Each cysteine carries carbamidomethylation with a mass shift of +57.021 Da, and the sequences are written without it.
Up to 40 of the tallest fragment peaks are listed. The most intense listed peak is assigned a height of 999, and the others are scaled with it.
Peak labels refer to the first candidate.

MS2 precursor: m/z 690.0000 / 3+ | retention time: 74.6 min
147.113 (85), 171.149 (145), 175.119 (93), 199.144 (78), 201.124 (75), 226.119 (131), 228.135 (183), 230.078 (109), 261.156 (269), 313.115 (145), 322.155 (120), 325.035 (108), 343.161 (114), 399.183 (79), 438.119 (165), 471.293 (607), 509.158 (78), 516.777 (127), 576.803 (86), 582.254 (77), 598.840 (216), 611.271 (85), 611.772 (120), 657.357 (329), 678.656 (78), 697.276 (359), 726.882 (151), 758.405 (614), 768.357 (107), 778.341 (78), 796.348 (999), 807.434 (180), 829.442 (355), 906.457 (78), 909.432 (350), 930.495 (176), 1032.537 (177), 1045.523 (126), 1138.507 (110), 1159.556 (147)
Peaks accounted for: y1 = 147.113; int(LN) = 228.135; int(ND) = 230.078; y2 = 261.156; int(LND) = 343.161; y4 = 471.293; b5 = 582.254; b11-H2O^2 = 611.271; b11-NH3^2 = 611.772; y6 = 657.357; b6 = 697.276; y7 = 758.405; a7 = 768.357; b7-H2O = 778.341; b7 = 796.348; y8 = 829.442; b8 = 909.432; y9 = 930.495; y10 = 1045.523; b10 = 1138.507; y11 = 1159.556
Potential peptides:
1. HSEIDDVLNDTATGEPINK (prob. 0.99)
PTMs: none | Chemical formula: C86H138N24O35 | Matched intensity: 70% | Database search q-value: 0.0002 | Source protein: V-type proton ATPase subunit a (WBGene00104585, A0A2A6BAT2) | Observed mass: 2066.978 Da | Stretches of unproven order: H1-D5, G14-E15, P16-I17

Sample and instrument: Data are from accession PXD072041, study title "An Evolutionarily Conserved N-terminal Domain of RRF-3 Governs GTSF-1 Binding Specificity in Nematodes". Species in the dataset: Caenorhabditis briggsae and Pristionchus pacificus. Protein digestion was performed with trypsin. Run on Q Exactive Plus, fragmented with HCD.